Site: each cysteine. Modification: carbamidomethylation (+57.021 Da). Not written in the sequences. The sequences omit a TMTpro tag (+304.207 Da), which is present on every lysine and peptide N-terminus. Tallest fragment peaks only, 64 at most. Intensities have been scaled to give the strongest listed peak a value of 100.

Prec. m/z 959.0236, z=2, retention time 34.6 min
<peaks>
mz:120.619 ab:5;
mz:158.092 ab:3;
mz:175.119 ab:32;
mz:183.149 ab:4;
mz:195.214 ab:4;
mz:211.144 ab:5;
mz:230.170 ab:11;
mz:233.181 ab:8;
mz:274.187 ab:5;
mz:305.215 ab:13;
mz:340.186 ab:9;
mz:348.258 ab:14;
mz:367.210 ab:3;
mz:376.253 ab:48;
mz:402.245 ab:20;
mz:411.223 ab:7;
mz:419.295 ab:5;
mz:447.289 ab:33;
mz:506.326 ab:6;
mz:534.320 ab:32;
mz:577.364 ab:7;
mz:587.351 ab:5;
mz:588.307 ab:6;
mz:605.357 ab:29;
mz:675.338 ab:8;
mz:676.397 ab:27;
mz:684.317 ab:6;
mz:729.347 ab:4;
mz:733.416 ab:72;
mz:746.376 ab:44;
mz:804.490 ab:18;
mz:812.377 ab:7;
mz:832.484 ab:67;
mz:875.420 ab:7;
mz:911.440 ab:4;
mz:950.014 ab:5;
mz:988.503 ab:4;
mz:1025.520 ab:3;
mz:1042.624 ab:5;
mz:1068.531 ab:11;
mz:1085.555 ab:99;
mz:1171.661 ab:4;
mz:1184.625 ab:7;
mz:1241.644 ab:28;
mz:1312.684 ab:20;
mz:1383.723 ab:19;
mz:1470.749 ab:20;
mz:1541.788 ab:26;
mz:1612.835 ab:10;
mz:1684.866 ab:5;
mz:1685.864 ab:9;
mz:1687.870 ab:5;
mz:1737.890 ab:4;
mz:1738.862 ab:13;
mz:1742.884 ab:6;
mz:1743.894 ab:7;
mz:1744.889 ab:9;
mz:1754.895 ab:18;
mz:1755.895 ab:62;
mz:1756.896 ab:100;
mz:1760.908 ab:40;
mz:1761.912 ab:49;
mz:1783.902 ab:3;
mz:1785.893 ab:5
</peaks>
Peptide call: AASAAGVPLEASGEQVR 99%
Precursor mass error: +2.0 ppm; Intensity explained: 66%; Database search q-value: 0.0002; Taxon: Homo sapiens; Order not fixed by the main ion series: G13-E14
Labelled peaks:
<peaks>
mz:120.619 ab:5 ion:?;
mz:158.092 ab:3 ion:y1-NH3;
mz:175.119 ab:32 ion:y1;
mz:183.149 ab:4 ion:int. PL-CO;
mz:195.214 ab:4 ion:?;
mz:211.144 ab:5 ion:int. PL;
mz:230.170 ab:11 ion:?;
mz:233.181 ab:8 ion:?;
mz:274.187 ab:5 ion:y2;
mz:305.215 ab:13 ion:cleaved tag;
mz:340.186 ab:9 ion:int. PLE;
mz:348.258 ab:14 ion:a1;
mz:367.210 ab:3 ion:?;
mz:376.253 ab:48 ion:b1;
mz:402.245 ab:20 ion:y3;
mz:411.223 ab:7 ion:int. PLEA;
mz:419.295 ab:5 ion:a2;
mz:447.289 ab:33 ion:b2;
mz:506.326 ab:6 ion:a3;
mz:534.320 ab:32 ion:b3;
mz:577.364 ab:7 ion:a4;
mz:587.351 ab:5 ion:b4-H2O;
mz:588.307 ab:6 ion:y5;
mz:605.357 ab:29 ion:b4;
mz:675.338 ab:8 ion:y6;
mz:676.397 ab:27 ion:b5;
mz:684.317 ab:6 ion:?;
mz:729.347 ab:4 ion:y7-NH3;
mz:733.416 ab:72 ion:b6;
mz:746.376 ab:44 ion:y7;
mz:804.490 ab:18 ion:a7;
mz:812.377 ab:7 ion:?;
mz:832.484 ab:67 ion:b7;
mz:875.420 ab:7 ion:y8;
mz:911.440 ab:4 ion:?;
mz:950.014 ab:5 ion:precursor-H2O 2+;
mz:988.503 ab:4 ion:y9;
mz:1025.520 ab:3 ion:?;
mz:1042.624 ab:5 ion:b9;
mz:1068.531 ab:11 ion:y10-NH3;
mz:1085.555 ab:99 ion:y10;
mz:1171.661 ab:4 ion:b10;
mz:1184.625 ab:7 ion:y11;
mz:1241.644 ab:28 ion:y12;
mz:1312.684 ab:20 ion:y13;
mz:1383.723 ab:19 ion:y14;
mz:1470.749 ab:20 ion:y15;
mz:1541.788 ab:26 ion:y16;
mz:1612.835 ab:10 ion:?;
mz:1684.866 ab:5 ion:?;
mz:1685.864 ab:9 ion:?;
mz:1687.870 ab:5 ion:?;
mz:1737.890 ab:4 ion:?;
mz:1738.862 ab:13 ion:?;
mz:1742.884 ab:6 ion:?;
mz:1743.894 ab:7 ion:?;
mz:1744.889 ab:9 ion:?;
mz:1754.895 ab:18 ion:?;
mz:1755.895 ab:62 ion:?;
mz:1756.896 ab:100 ion:?;
mz:1760.908 ab:40 ion:?;
mz:1761.912 ab:49 ion:?;
mz:1783.902 ab:3 ion:?;
mz:1785.893 ab:5 ion:?
</peaks>

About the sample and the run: The sample derives from Homo sapiens. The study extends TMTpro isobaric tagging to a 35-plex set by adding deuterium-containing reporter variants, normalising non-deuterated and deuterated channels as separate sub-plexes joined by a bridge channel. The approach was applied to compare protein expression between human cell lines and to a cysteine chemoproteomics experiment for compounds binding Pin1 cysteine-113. Conditions of this sample: material: cells. The enzyme used for digestion was trypsin. Peptide fragmentation: HCD.